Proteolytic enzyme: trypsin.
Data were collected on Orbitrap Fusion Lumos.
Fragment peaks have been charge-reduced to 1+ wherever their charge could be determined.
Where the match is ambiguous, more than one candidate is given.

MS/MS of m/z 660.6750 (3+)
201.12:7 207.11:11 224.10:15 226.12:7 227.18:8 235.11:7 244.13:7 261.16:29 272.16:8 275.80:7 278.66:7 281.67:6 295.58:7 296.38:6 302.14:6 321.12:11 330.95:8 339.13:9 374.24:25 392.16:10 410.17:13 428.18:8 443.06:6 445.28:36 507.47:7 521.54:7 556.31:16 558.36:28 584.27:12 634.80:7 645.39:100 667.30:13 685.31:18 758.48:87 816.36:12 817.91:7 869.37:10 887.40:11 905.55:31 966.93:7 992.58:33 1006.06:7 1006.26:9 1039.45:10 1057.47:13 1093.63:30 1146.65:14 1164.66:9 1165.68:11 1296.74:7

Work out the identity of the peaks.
{"y2 +NK": 261.16, "y3 +L": 374.24, "y4 +A": 445.28, "y5 +L": 558.36, "y6 +S": 645.39, "y7 +L": 758.48, "y8 +F": 905.55, "y9 +S": 992.58, "y10 +T": 1093.63, "y11 +A": 1164.66, "b5": 428.18, "b7 +GV": 584.27, "b8 +T": 685.31, "b9 +M": 816.36, "b10 +A": 887.40, "y2-NH3": 244.13, "y11-H2O": 1146.65, "b4-H2O": 339.13, "b5-H2O": 410.17, "b8-H2O": 667.30, "b12-H2O": 1057.47, "internal-VT": 201.12, "internal-SF-CO": 207.11, "internal-SF": 235.11, "internal-SLA": 272.16}

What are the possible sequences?
DGPSAGVTMATSFLSLALNK (very strong, 99%)

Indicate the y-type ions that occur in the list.
y2, y3, y4, y5, y6, y7, y8, y9, y10 and y11.

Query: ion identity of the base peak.
It is y6 at m/z 645.39: the last 6 residues (SLALNK), charge 1+.

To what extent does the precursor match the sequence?
Theoretical m/z = 660.6751, thus error = -0.1 ppm.

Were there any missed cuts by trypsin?
No.